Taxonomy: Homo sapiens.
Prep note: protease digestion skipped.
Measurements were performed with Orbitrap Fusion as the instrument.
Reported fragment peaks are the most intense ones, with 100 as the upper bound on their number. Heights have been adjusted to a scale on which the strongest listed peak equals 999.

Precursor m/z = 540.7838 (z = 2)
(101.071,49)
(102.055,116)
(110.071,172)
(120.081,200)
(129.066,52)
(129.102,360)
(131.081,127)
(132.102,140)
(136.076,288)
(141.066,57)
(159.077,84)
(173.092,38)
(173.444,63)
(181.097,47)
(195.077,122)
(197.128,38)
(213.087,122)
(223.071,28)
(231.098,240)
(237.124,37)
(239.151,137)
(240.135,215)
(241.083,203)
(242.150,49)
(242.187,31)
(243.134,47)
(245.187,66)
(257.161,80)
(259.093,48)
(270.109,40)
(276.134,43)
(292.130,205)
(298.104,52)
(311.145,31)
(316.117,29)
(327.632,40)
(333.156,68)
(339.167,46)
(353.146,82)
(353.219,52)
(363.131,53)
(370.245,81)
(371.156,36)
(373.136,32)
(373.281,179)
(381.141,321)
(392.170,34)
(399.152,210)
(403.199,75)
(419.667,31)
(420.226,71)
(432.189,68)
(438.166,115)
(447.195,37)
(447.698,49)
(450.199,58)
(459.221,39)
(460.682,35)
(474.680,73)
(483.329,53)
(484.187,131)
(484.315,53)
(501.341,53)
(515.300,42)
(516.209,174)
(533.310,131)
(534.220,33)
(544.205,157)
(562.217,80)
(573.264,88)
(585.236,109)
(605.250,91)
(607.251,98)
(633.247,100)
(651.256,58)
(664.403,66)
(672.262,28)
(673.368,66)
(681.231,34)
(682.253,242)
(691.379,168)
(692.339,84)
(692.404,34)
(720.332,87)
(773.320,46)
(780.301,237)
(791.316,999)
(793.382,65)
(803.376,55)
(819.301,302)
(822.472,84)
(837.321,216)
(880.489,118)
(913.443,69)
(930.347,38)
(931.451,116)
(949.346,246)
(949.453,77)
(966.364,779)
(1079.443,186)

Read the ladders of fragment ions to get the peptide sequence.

The precursor at m/z 540.7838, charge 2+, has a neutral mass of 1079.553 Da.

From a start of water plus a proton (19.018), the y ions read from the C-terminal end:
y1 132.102: +113.084 = L/I
y2 245.187: +113.085 = L/I
y3 373.281: +128.094 = K
y4 501.341: +128.060 = Q
y5 664.403: +163.062 = Y
y7 822.472: +158.069 = a gap that fits A + S, or G + T (order open)
Last y ion to whole peptide (MH+): 258.09 = possibly E + E

The b series goes from the N-terminus, and its starting value is a proton (1.007):
b2 259.093: +258.086 = possibly E + E
b3 316.117: +57.024 = G

b 316.117 plus y 664.403 differs from the neutral mass plus two protons by 101.05 = T

Reading, N- to C-terminus: [258.086]GTYQKLL (unresolved stretches are given as masses). L = Leu or Ile.

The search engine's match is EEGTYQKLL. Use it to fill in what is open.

258.086 = EE (calculated 258.085)
Whole peptide: calculated 1079.550 Da, measured 1079.553.

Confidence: 99%
Assigned peaks: 132.102 is y1 +L, 245.187 is y2 +L, 373.281 is y3 +K, 501.341 is y4 +Q, 664.403 is y5 +Y, 822.472 is y7 +GT, 259.093 is b2 +EE, 316.117 is b3 +G, 483.329 is y4-H2O, 484.315 is y4-NH3, 241.083 is b2-H2O, 298.104 is b3-H2O, 399.152 is b4-H2O, 562.217 is b5-H2O, 931.451 is b8-H2O, 102.055 is a1, 231.098 is a2, 101.071 is imm(Q), 136.076 is imm(Y)